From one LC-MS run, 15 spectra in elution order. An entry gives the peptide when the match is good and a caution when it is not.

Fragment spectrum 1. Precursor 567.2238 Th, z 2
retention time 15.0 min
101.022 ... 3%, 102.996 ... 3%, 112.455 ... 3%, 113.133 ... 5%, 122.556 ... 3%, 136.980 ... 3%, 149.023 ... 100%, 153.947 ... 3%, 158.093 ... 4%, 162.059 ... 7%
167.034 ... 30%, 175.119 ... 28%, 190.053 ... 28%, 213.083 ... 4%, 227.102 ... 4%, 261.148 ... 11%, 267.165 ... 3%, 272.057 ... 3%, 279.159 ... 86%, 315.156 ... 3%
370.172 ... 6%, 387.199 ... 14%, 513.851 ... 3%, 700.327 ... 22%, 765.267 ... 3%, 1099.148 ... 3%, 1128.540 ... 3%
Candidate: [Acetyl]-M[Oxidation]EDPSEPDR
Estimated probability: 99%
Modifications: acetylation on the N-terminus and oxidation on M1
Calculated monoisotopic mass: 1132.4343 Da
Error: -1.1 ppm
Species: Homo sapiens
Marked peaks: 175.119 is y1, 387.199 is y3, 700.327 is y6, 190.053 is b1, 158.093 is y1-NH3, 370.172 is y3-NH3, 162.059 is a1

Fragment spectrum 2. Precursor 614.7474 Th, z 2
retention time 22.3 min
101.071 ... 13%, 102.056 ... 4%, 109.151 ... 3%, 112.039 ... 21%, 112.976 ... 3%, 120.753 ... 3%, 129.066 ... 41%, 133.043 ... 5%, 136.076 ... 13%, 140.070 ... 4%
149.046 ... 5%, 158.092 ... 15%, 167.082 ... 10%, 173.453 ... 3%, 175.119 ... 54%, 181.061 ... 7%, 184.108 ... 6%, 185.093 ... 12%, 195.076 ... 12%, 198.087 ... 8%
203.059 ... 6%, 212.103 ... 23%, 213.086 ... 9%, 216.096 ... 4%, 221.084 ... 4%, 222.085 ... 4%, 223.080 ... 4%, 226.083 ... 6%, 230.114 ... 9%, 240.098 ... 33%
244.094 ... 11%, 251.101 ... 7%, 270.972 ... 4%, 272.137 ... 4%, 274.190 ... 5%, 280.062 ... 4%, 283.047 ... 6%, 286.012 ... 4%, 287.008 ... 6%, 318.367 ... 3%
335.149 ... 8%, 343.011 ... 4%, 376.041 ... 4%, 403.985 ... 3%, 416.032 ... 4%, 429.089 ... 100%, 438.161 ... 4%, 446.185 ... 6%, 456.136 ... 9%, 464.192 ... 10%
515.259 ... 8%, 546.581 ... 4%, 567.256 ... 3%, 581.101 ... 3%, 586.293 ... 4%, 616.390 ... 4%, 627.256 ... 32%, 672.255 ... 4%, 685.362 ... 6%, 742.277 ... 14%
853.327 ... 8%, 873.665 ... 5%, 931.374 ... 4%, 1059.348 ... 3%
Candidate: [Acetyl]-SQTQDYEC[Carbamidomethyl]R
Estimated probability: 99%
Modifications: acetylation on the N-terminus and carbamidomethylation on C8
Calculated monoisotopic mass: 1227.4826 Da
Error: -1.9 ppm
Species: Homo sapiens
Marked peaks: 175.119 is y1, 335.149 is y2, 464.192 is y3, 627.256 is y4, 742.277 is y5, 158.092 is y1-NH3, 446.185 is y3-H2O, 240.098 is b2-H2O, 102.056 is a1, 230.114 is a2, 101.071 is Q immonium, 133.043 is C(cam) immonium, 136.076 is Y immonium

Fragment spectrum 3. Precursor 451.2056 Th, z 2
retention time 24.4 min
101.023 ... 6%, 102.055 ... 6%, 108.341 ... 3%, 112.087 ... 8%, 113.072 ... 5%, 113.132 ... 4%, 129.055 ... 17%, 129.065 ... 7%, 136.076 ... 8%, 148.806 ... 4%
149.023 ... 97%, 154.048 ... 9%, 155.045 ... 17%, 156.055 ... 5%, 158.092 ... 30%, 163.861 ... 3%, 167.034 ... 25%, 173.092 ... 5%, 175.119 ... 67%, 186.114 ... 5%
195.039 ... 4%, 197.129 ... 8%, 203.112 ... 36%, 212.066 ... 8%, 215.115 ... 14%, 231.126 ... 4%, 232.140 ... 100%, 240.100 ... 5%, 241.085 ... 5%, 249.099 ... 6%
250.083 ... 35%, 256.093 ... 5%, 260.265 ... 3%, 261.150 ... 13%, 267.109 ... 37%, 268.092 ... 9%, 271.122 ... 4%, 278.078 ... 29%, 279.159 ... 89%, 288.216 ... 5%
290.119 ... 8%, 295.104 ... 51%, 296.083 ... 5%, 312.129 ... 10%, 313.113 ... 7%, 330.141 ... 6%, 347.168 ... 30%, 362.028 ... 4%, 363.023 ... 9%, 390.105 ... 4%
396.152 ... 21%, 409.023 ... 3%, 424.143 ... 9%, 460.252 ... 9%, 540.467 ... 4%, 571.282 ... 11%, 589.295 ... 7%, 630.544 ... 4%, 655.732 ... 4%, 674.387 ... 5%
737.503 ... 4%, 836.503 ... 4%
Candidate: [iTRAQ4plex]-SGSM[Oxidation]M[Oxidation]GR
Estimated probability: 80%
Marked peaks: 175.119 is y1, 232.140 is b1, 158.092 is y1-NH3, 215.115 is y2-NH3, 112.087 is R-NH3 immonium

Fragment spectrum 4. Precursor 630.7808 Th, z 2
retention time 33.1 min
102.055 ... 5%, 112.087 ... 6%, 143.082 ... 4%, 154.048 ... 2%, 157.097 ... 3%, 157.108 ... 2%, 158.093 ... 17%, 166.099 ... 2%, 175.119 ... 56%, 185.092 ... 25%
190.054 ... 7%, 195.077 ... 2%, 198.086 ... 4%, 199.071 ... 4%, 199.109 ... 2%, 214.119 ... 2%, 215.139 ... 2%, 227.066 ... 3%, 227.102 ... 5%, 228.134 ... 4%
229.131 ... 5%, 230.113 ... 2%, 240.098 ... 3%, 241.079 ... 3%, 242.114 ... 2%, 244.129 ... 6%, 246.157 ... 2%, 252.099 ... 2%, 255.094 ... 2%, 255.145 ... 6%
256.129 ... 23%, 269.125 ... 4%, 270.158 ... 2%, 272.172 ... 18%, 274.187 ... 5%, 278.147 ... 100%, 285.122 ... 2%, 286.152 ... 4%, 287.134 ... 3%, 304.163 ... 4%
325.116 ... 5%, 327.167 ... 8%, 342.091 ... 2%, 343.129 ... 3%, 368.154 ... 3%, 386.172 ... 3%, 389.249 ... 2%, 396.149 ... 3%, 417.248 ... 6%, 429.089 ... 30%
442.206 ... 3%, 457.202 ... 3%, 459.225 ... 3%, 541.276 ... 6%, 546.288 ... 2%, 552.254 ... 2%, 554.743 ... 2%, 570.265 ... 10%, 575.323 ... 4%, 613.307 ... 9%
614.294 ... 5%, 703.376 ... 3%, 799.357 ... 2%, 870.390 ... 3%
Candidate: [Acetyl]-AAAAAEEGM[Oxidation]EPR
Estimated probability: 90%
Modifications: acetylation on the N-terminus and oxidation on M9
Calculated monoisotopic mass: 1259.5452 Da
Error: +1.5 ppm
Species: Homo sapiens
Marked peaks: 175.119 is y1, 272.172 is y2, 185.092 is b2, 256.129 is b3, 327.167 is b4, 157.108 is y1-H2O, 158.093 is y1-NH3, 255.145 is y2-NH3, 541.276 is y5-CH4SO, 799.357 is y7-CH4SO, 870.390 is y8-CH4SO, 157.097 is a2, 228.134 is a3, 214.119 is internal AAA, 102.055 is E immonium, 112.087 is R-NH3 immonium

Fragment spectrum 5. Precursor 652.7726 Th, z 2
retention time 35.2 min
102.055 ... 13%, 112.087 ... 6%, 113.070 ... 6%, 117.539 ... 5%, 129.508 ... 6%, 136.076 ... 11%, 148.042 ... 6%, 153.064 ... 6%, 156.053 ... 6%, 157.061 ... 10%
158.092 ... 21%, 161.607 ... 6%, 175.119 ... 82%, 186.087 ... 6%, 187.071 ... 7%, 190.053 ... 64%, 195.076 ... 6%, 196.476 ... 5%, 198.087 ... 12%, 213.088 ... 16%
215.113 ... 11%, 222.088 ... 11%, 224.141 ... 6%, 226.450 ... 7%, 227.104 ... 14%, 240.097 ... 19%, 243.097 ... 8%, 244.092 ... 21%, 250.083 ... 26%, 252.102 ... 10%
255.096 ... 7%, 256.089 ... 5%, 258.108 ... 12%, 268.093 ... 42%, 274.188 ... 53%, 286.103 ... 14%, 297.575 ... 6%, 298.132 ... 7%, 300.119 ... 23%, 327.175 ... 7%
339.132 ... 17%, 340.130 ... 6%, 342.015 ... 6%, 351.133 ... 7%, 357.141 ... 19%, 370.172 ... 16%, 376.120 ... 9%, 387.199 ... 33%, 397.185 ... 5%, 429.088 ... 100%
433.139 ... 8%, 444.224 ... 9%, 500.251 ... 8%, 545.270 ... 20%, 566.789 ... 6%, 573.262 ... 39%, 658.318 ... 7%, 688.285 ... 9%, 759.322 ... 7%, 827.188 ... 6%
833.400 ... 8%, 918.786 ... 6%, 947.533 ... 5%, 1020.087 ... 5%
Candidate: [Acetyl]-M[Oxidation]EGGLADGEPDR
Estimated probability: 99%
Modifications: acetylation on the N-terminus and oxidation on M1
Calculated monoisotopic mass: 1303.5350 Da
Error: -3.4 ppm
Species: Homo sapiens
Marked peaks: 175.119 is y1, 387.199 is y3, 573.262 is y5, 688.285 is y6, 759.322 is y7, 190.053 is b1, 376.120 is b3, 433.139 is b4, 158.092 is y1-NH3, 370.172 is y3-NH3, 255.096 is b2-CH4SO, 244.092 is internal EGG, 102.055 is E immonium, 112.087 is R-NH3 immonium

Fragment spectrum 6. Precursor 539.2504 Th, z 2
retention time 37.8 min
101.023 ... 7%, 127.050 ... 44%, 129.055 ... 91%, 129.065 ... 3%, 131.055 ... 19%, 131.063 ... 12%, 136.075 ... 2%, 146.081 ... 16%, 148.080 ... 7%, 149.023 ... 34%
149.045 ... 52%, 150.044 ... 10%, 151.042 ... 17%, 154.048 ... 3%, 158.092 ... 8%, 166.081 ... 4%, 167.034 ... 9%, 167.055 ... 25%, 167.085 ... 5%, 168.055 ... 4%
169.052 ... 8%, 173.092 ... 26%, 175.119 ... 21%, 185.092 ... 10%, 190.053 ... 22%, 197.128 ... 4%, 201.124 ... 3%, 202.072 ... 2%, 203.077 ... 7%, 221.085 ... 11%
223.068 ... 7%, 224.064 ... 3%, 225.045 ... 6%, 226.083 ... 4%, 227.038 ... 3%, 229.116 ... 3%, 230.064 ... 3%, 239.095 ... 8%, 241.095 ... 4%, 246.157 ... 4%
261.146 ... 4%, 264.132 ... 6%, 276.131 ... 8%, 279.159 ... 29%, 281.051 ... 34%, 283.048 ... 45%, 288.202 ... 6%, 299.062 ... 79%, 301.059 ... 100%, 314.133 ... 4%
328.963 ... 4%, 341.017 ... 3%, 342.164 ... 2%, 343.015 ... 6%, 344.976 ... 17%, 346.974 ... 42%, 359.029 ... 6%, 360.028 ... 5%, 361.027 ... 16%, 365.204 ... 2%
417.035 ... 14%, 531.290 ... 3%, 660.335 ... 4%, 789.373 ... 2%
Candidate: [Acetyl]-M[Oxidation]VEEENIR
Estimated probability: 90%
Modifications: acetylation on the N-terminus and oxidation on M1
Calculated monoisotopic mass: 1076.4808 Da
Error: +5.0 ppm
Species: Homo sapiens
Marked peaks: 175.119 is y1, 288.202 is y2, 531.290 is y4, 660.335 is y5, 789.373 is y6, 190.053 is b1, 158.092 is y1-NH3

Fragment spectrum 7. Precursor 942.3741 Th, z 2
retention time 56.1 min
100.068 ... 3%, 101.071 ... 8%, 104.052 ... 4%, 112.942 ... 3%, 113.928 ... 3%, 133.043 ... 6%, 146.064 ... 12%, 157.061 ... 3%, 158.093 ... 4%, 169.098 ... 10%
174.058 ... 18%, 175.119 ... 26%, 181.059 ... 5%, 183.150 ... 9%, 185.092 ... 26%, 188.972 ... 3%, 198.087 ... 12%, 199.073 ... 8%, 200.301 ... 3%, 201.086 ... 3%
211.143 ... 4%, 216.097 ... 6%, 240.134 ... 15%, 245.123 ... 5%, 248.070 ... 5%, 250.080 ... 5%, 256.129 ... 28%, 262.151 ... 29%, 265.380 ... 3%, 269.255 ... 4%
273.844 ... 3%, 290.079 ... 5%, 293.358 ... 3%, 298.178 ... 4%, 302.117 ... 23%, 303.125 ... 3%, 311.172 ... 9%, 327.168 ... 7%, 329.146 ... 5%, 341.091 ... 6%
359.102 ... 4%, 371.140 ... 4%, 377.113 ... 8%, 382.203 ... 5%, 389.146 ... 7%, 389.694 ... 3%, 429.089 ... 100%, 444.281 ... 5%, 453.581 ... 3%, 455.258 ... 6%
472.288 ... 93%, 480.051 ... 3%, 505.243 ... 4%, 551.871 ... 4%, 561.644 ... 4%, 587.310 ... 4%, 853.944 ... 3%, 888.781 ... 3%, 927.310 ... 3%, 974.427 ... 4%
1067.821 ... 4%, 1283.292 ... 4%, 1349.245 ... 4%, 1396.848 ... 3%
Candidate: [Acetyl]-MQSC[Carbamidomethyl]ESSGDSADDPLSR
Estimated probability: 90%
Modifications: acetylation on the N-terminus and carbamidomethylation on C4
Calculated monoisotopic mass: 1882.7309 Da
Error: +1.4 ppm
Species: Homo sapiens
Marked peaks: 175.119 is y1, 262.151 is y2, 472.288 is y4, 587.310 is y5, 174.058 is b1, 302.117 is b2, 389.146 is b3, 158.093 is y1-NH3, 245.123 is y2-NH3, 455.258 is y4-NH3, 371.140 is b3-H2O, 146.064 is a1, 298.178 is internal PLS, 359.102 is internal SC[Carbamidomethyl]E-H2O, 377.113 is internal SC[Carbamidomethyl]E, 101.071 is Q immonium, 104.052 is M immonium, 133.043 is C(cam) immonium

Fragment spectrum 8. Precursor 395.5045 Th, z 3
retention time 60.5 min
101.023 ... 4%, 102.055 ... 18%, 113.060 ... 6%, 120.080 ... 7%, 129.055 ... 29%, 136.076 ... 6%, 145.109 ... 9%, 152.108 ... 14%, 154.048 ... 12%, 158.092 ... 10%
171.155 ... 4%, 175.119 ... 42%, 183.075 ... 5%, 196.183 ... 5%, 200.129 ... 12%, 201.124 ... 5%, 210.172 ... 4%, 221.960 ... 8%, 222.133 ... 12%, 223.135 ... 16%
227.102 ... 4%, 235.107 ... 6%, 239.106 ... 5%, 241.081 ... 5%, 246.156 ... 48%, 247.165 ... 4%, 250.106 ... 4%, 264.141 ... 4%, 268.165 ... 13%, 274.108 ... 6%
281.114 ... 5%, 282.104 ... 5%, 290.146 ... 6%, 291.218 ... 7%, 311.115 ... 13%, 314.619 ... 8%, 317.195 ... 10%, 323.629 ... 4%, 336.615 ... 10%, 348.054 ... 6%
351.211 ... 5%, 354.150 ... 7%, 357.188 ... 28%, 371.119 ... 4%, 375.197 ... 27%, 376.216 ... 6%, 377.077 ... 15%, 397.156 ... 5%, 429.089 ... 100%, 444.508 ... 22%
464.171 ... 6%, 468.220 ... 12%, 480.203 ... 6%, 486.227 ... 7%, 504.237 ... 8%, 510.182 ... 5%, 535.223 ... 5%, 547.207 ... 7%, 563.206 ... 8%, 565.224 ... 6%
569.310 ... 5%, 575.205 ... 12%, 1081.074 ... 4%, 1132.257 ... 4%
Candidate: no reliable match

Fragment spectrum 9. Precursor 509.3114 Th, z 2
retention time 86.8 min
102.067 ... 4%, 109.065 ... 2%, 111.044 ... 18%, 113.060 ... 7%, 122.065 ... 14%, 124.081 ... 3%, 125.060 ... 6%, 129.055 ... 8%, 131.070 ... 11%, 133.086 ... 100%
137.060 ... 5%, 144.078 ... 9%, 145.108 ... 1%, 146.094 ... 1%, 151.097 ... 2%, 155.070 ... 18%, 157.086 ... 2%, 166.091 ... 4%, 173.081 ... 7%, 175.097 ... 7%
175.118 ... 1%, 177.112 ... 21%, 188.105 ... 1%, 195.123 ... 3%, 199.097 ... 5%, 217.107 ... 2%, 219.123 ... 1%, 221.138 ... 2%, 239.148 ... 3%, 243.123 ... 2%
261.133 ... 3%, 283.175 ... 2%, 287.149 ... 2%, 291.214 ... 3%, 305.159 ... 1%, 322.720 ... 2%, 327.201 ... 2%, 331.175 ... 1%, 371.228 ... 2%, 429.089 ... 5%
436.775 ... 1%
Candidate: not identified

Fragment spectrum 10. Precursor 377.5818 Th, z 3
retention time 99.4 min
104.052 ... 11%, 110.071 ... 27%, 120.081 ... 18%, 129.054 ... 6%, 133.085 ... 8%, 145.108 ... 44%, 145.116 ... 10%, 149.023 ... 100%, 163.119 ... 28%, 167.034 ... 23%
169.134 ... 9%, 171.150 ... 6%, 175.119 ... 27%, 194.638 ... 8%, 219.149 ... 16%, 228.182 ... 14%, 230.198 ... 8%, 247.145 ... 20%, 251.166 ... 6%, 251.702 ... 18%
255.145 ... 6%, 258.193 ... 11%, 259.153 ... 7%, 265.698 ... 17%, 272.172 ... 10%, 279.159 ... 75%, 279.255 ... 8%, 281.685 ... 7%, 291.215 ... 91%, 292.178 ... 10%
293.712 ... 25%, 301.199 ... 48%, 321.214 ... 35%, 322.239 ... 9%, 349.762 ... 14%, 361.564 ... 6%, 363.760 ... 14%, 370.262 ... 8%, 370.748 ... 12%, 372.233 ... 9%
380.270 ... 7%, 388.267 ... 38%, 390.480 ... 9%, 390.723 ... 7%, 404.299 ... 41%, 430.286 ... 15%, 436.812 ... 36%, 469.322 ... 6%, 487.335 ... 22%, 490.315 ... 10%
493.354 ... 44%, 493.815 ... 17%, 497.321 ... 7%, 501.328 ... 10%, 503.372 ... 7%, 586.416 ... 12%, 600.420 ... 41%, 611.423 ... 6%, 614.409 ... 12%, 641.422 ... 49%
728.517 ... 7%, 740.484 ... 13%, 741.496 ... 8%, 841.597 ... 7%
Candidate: [iTRAQ4plex]-FVVPK[iTRAQ4plex]PR
Estimated probability: 95%
Modifications: an iTRAQ 4-plex tag on the N-terminus and an iTRAQ 4-plex tag on K5
Calculated monoisotopic mass: 1129.7215 Da
Error: +1.8 ppm
Species: Homo sapiens
Marked peaks: 175.119 is y1, 272.172 is y2, 641.422 is y4, 321.214 is y4^2, 740.484 is y5, 370.748 is y5^2, 292.178 is b1, 490.315 is b3, 430.286 is b5^2, 255.145 is y2-NH3, 120.081 is F immonium, 145.108 is cleaved tag

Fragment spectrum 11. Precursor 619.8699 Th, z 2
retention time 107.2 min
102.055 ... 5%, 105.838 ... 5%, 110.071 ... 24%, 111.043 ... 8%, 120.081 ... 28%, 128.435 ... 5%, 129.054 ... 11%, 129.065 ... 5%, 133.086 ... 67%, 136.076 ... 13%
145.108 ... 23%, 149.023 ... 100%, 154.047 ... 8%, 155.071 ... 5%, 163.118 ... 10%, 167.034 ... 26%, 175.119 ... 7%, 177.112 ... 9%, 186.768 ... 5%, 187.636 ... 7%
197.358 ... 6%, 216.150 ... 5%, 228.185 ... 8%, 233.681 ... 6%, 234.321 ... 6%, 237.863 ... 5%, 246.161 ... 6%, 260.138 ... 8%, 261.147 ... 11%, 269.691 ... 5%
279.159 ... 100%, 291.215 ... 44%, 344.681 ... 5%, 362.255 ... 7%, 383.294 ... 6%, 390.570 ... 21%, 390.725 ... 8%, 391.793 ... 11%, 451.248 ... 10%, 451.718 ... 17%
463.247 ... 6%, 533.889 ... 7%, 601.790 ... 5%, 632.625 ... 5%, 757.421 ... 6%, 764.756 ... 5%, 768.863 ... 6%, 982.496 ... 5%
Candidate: unidentified

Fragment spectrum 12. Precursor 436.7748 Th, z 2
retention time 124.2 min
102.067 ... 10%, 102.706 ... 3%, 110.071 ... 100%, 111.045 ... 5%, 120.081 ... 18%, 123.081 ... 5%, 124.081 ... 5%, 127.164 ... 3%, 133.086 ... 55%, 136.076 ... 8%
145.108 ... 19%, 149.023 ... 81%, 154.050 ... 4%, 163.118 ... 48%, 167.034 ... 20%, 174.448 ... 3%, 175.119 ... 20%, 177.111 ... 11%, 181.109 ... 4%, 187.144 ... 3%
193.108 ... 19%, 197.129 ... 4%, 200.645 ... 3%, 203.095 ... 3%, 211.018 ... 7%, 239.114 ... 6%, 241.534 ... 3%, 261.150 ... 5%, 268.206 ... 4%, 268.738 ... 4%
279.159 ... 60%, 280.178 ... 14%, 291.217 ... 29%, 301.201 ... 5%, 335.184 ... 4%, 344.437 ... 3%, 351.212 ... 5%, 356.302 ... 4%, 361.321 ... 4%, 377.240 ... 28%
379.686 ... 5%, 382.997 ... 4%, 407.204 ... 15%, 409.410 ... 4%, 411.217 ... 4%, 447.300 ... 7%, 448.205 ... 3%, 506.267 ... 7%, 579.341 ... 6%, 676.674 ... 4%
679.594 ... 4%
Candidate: none found

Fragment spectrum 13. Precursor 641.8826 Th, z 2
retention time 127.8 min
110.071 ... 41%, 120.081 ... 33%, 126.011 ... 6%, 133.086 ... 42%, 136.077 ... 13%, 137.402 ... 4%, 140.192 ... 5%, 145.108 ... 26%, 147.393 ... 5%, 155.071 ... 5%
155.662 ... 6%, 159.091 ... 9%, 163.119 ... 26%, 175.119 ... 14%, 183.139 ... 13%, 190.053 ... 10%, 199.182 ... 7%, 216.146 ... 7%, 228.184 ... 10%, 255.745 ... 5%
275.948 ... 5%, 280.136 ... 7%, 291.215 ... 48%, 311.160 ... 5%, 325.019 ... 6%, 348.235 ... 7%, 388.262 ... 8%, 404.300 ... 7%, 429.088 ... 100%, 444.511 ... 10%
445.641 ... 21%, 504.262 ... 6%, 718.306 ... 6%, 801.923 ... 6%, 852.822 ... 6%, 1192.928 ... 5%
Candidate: not identified

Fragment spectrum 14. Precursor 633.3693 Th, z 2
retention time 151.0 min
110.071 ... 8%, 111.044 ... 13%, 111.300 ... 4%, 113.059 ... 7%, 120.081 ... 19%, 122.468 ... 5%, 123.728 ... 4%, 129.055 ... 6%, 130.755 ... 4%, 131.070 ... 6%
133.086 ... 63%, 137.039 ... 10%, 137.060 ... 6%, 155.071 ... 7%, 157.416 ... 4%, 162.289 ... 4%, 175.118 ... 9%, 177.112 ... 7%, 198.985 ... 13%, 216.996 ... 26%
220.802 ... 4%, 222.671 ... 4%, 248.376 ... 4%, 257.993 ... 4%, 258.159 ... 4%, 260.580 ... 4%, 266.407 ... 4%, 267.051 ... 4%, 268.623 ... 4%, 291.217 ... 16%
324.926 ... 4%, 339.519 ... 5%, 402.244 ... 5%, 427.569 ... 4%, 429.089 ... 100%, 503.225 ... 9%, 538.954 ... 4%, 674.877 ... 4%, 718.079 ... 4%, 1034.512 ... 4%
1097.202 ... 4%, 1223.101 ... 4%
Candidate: no confident match

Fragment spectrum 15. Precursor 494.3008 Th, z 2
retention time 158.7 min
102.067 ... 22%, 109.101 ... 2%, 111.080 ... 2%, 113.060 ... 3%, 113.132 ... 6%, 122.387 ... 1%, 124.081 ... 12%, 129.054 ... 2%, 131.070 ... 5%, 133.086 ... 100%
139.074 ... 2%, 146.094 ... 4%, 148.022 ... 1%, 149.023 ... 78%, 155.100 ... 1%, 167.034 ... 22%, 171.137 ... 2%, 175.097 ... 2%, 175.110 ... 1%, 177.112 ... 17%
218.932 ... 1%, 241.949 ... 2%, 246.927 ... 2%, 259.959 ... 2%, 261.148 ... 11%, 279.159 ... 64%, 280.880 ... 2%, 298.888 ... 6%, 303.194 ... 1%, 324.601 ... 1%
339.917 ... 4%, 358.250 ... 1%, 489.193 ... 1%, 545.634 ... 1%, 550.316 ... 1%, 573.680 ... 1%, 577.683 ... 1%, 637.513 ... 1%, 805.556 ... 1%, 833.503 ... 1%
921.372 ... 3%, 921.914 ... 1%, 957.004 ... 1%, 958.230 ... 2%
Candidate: unassigned

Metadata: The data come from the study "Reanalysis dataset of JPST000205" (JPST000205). Sample origin: Homo sapiens. The sample: strain: HCT116; material: cells; health: colorectal cancer; itraq mix: metastatic clone (116, 117) vs non-metastatic parent clone (114, 115). Peptides were generated by digestion with trypsin. Measurements were performed with LTQ Orbitrap Velos as the instrument.